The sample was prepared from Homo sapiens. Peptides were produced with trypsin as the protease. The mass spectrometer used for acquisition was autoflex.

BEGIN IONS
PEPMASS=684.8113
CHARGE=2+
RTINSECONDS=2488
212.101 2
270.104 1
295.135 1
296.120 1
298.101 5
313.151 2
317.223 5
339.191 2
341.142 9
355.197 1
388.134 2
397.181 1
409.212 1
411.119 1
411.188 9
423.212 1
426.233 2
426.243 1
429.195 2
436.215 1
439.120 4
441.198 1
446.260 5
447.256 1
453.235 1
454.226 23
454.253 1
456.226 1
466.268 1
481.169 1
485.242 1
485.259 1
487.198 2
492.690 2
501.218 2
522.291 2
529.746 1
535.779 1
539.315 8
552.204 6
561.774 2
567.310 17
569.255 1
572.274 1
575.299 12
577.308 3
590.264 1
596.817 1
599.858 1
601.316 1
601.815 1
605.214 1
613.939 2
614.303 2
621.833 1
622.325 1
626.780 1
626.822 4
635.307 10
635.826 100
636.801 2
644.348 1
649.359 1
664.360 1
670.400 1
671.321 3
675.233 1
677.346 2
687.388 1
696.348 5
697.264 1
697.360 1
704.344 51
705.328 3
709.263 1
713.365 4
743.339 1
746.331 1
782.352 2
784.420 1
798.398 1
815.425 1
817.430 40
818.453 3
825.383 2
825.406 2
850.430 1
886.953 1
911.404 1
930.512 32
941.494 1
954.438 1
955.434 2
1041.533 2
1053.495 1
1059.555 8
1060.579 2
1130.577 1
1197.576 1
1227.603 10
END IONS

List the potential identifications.
AS(ph)AELIEEEVAK
Confidence: firm, 99%

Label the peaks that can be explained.
| m/z | ion |
|---|---|
| 212.101 | b3-H3PO4 |
| 317.223 | y3 |
| 341.142 | b4-H3PO4 |
| 388.134 | internal EEE |
| 409.212 | y7^2 |
| 429.195 | internal EEVA |
| 439.120 | b4 |
| 446.260 | y4 |
| 454.226 | b5-H3PO4 |
| 481.169 | internal S(ph)AEL |
| 485.259 | internal ELIE |
| 501.218 | internal IEEE |
| 552.204 | b5 |
| 567.310 | b6-H3PO4 |
| 575.299 | y5 |
| 635.826 | prec-H3PO4^2 |
| 696.348 | b7-H3PO4 |
| 704.344 | y6 |
| 817.430 | y7 |
| 825.406 | b8-H3PO4 |
| 930.512 | y8 |
| 954.438 | b9-H3PO4 |
| 1041.533 | y9-H2O |
| 1053.495 | b10-H3PO4 |
| 1059.555 | y9 |
| 1130.577 | y10 |

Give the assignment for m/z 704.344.
The ion observed at m/z 704.344 is y6. It represents the last 6 residues (EEEVAK), charge 1+.

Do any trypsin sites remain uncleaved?
None.